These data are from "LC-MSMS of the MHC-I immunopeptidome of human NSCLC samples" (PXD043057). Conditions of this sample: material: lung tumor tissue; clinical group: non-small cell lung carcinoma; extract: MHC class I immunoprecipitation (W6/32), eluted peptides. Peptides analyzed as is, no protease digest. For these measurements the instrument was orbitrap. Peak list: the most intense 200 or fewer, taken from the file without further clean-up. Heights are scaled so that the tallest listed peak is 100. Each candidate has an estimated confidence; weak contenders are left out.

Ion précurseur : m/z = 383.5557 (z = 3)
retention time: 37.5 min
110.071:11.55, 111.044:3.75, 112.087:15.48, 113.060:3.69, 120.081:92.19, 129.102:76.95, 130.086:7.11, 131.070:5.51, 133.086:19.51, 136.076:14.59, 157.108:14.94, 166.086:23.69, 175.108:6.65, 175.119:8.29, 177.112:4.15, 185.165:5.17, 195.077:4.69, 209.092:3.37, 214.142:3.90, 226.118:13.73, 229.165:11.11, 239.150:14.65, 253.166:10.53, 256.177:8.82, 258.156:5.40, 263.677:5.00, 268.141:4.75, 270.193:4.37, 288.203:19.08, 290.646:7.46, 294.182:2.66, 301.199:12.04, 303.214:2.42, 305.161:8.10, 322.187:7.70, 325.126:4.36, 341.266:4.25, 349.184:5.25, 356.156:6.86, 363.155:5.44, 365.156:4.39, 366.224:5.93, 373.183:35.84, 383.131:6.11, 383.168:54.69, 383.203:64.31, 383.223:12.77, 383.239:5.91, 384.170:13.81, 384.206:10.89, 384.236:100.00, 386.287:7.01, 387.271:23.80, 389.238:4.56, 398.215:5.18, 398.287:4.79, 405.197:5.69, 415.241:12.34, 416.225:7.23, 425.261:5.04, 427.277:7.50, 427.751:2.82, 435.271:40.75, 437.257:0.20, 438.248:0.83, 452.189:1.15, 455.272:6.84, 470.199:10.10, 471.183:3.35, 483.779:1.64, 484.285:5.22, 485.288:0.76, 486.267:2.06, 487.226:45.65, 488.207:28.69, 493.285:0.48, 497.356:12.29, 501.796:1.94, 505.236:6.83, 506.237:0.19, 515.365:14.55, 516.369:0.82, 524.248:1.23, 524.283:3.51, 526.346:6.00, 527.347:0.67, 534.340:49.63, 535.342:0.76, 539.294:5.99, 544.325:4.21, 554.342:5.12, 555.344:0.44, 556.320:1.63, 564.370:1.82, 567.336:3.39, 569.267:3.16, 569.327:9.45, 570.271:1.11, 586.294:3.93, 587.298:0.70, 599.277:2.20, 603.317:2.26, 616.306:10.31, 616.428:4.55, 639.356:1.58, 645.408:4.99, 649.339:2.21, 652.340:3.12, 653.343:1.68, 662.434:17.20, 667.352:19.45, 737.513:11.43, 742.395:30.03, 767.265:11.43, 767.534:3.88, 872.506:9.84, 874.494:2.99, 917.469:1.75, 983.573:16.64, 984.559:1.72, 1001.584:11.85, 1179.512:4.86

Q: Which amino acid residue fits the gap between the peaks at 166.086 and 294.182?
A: Subtraction gives 128.096, which matches the residue mass of lysine (K) (128.095).

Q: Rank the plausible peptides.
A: RQSDVRIKF 0.99

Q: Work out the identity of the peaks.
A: 112.09 immonium R-NH3 | 120.08 immonium F | 166.09 y1 | 268.14 b2-NH3 | 294.18 y2 | 389.24 y6++ | 398.29 internal RIK | 470.20 b4-NH3 | 483.78 b8-NH3++ | 484.29 internal DVRI | 485.29 internal DVRI iso1 | 487.23 b4 | 497.36 internal VRIK | 569.27 b5-NH3 | 570.27 b5-NH3 iso1 | 586.29 b5 | 587.30 b5 iso1 | 645.41 y5-NH3 | 662.43 y5 | 742.40 b6 | 983.57 b8
Looks chimeric with: RTDDKVIRF, 3+, precursor 383.88. Ions: 258.16 b2 | 322.19 y2 | 373.18 b3 | 435.27 y3 | 488.21 b4 | 534.34 y4 | 616.31 b5 | 984.56 b8